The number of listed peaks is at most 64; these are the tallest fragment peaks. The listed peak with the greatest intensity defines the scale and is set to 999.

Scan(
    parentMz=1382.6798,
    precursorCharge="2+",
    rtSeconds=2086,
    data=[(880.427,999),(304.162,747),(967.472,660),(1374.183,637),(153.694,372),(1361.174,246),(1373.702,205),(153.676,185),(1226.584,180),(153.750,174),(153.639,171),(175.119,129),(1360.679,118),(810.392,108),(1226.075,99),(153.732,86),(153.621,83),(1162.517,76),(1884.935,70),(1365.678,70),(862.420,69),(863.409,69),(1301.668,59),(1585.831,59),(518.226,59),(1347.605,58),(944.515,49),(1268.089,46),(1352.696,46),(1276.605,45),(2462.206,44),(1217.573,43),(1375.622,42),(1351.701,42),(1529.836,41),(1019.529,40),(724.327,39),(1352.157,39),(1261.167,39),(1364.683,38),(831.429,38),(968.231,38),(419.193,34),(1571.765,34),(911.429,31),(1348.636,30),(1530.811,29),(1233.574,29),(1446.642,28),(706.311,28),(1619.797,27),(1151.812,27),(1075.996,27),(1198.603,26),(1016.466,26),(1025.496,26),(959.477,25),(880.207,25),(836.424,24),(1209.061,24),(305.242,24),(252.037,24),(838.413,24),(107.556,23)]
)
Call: LVTPFGTDISNGVVNAPSDGFTRDER [probable, 90%]
Modified residues: none | Calculated mass: 2763.3464 Da | Error: -0.5 ppm | Cleavages seen: 11 of 25 | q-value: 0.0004 | Protein match: TonB-dependent receptor plug (Celly_0667, F0RBA0) | Neutral mass: 2763.345 Da
Peak labels: 175.12: y1, 304.16: y2, 419.19: y3, 518.23: int. PFGTD, 810.39: y15++, 831.43: b8, 862.42: y7-H2O, 863.41: y7-NH3, 880.43: y7, 944.52: b9, 967.47: y18++, 1016.47: y19-NH3++, 1162.52: y10-NH3, 1217.57: y23-NH3++, 1226.08: y23++, 1226.58: y23++ isotope, 1268.09: y24-NH3++, 1276.61: y24++, 1301.67: b13, 1347.61: y12-NH3, 1374.18: p-NH3++, 1446.64: y13-NH3, 1585.83: b16, 1619.80: y15, 1884.94: b19

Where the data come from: Species in the dataset: Cellulophaga lytica and Pseudosulfitobacter pseudonitzschiae. Conditions of this sample: material: cells from agar colonies; medium: RMAR agar (1.2% agar). Proteins were proteolysed with trypsin. Measured on Orbitrap Exploris 480 (HCD).